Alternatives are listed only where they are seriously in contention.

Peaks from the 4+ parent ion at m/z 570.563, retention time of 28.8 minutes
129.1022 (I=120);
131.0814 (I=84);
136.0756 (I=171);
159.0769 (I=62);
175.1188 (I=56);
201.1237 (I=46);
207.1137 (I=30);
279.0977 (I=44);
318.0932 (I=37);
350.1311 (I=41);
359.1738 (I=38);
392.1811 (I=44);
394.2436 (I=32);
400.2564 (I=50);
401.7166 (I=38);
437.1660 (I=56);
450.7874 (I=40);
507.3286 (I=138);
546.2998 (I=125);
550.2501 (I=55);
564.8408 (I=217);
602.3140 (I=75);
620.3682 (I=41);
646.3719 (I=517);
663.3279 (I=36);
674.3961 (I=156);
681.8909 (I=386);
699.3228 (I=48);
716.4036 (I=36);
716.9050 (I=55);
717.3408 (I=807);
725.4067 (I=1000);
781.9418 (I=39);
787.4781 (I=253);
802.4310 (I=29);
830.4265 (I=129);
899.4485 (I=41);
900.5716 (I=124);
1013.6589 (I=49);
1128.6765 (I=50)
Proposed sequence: KTGLSDDISAYDLILKNKER (prob. 0.99)
Chemical formula: C99H167N27O34
Organism: Akkermansia muciniphila
Neutral mass: 2278.223 Da
Peaks accounted for:
m/z 725.4067: y12++
m/z 717.3408: b7
m/z 646.3719: y10++
m/z 681.8909: y11++
m/z 787.4781: y6
m/z 564.8408: y9++
m/z 136.0756: Y immonium
m/z 674.3961: y5
m/z 507.3286: y8++
m/z 830.4265: b8
m/z 546.2998: y4
m/z 900.5716: y7
m/z 131.0814: int TG-CO
m/z 602.3140: b6
m/z 159.0769: int TG
m/z 175.1188: y1
m/z 437.1660: int SAYD
m/z 716.9050: y12-H2O++ M+1
m/z 1128.6765: y9
m/z 400.2564: b4
m/z 201.1237: int LS
m/z 392.1811: int YDL
m/z 279.0977: int YD
m/z 899.4485: b9-H2O
m/z 450.7874: y7++
m/z 781.9418: y13++
m/z 359.1738: b7++
m/z 318.0932: int SDD
m/z 716.4036: y12-H2O++
m/z 394.2436: y6++
m/z 802.4310: a8

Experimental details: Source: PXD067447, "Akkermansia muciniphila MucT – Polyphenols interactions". The sample was taken from Akkermansia muciniphila ATCC BAA-835. Recorded for this sample: strain: MucT (ATCC BAA-835); material: cells; medium: basal medium; treatment: vehicle control; time: 12 h. Proteolysis: trypsin. Mass spectrometer: Orbitrap Exploris 480. Fragmentation method: HCD.